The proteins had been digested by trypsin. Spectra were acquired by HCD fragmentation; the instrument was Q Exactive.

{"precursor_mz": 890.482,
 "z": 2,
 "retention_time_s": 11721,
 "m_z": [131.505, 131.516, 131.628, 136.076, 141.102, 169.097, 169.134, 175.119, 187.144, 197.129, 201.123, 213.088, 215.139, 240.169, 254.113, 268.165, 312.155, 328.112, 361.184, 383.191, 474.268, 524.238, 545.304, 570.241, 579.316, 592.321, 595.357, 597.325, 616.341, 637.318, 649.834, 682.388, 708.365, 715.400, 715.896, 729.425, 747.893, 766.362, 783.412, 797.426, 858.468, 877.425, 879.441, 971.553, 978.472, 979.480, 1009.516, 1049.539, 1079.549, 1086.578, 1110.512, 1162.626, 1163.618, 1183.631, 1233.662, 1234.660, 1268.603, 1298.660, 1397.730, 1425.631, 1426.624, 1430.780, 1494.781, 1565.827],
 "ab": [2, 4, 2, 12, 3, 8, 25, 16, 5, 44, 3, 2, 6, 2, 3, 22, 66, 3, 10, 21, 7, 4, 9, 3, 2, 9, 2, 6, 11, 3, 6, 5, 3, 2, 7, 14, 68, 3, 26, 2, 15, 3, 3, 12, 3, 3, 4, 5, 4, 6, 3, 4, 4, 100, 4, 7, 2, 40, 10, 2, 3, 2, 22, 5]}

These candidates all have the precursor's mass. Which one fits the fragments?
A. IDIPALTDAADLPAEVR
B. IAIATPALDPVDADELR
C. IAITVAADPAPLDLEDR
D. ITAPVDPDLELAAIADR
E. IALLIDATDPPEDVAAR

Select D (ITAPVDPDLELAAIADR). Per candidate, the matched b and y ions number 2 for A, 1 for B, 1 for C, 20 for D and 1 for E.

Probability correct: 99%
Matched peaks: 175.119 y1; 361.184 y3; 474.268 y4; 545.304 y5; 616.341 y6; 729.425 y7; 858.468 y8; 971.553 y9; 1086.578 y10; 1183.631 y11; 592.321 y11 2+; 1298.660 y12; 649.834 y12 2+; 1397.730 y13; 1494.781 y14; 747.893 y14 2+; 1565.827 y15; 783.412 y15 2+; 215.139 b2; 597.325 b6; 197.129 b2-H2O; 268.165 b3-H2O; 579.316 b6-H2O; 187.144 a2; 141.102 int(AP-CO); 169.097 int(AP); 213.088 int(DP); 312.155 int(PVD); 328.112 int(DPD); 383.191 int(APVD); 524.238 int(PVDPD); 637.318 int(PVDPDL)